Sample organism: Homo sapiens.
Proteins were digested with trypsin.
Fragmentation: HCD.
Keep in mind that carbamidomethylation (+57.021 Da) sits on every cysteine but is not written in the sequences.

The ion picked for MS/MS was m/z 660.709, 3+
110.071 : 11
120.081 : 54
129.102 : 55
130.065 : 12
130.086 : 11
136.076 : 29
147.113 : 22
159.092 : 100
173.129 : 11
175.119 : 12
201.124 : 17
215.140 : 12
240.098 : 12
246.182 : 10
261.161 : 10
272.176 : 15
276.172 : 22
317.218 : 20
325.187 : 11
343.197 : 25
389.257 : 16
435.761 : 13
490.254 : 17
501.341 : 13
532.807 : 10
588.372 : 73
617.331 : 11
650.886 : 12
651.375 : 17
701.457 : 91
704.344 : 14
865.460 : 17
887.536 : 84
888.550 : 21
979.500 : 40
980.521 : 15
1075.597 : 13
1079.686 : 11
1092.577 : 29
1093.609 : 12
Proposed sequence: FKIFNTNNLWISLAAVK selected as M+1
How sure: 0.90
Lower-ranked matches: -
PTMs: none
Monoisotopic mass: 1978.1040 Da
Matched intensity: 75%
Cleavages seen: 11 of 16
Protein's organism: Homo sapiens
Precursor neutral mass: 1979.105 Da (M+1 peak)
Fragment annotation: 147.113 is y1 +K; 246.182 is y2 +V; 317.218 is y3 +A; 501.341 is y5 +LA; 588.372 is y6 +S; 701.457 is y7 +I; 887.536 is y8 +W; 276.172 is b2 +FK; 389.257 is b3 +I; 865.460 is b7; 979.500 is b8 +N; 490.254 is b8(2+); 1092.577 is b9 +L; 129.102 is y1-H2O; 130.086 is y1-NH3; 435.761 is y8-NH3(2+); 173.129 is IS-CO internal; 201.124 is IS internal; 261.161 is IF internal; 343.197 is SLAA internal; 120.081 is immonium F; 159.092 is immonium W